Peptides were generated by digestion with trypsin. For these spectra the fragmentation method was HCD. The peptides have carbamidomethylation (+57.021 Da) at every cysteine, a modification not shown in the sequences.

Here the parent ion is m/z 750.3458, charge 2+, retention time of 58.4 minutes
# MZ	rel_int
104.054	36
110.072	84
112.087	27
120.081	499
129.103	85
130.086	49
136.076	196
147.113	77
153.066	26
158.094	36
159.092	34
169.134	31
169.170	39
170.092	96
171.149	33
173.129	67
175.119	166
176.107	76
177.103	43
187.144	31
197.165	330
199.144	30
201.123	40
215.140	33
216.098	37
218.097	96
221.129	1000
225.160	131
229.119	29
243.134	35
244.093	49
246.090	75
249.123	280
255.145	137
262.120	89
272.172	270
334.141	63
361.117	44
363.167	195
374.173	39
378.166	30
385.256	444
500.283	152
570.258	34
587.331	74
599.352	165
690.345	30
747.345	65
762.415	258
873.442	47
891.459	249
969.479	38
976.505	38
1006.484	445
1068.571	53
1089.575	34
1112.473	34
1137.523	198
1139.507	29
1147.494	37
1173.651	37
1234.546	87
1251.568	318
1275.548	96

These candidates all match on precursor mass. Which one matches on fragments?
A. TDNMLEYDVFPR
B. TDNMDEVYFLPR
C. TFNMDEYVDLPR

Select C (TFNMDEYVDLPR). b and y ions that find a matching peak: 2 for A, 3 for B and 12 for C.

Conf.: 99%
Marked peaks: y(1) (175.119) | y(2) (272.172) | y(3) (385.256) | y(4) (500.283) | y(5) (599.352) | y(6) (762.415) | y(7) (891.459) | y(8) (1006.484) | y(9) (1137.523) | y(10) (1251.568) | b(2) (249.123) | b(3) (363.167) | y(1)-NH3 (158.094) | y(2)-NH3 (255.145) | y(7)-H2O (873.442) | y(10)-NH3 (1234.546) | a(2) (221.129) | int. DL-CO (201.123) | int. NM-CO (218.097) | int. DL (229.119) | int. NM (246.090) | int. FN (262.120) | int. NMD (361.117) | int. YVD (378.166) | imm(M) (104.054) | imm(R-NH3) (112.087) | imm(F) (120.081) | imm(Y) (136.076)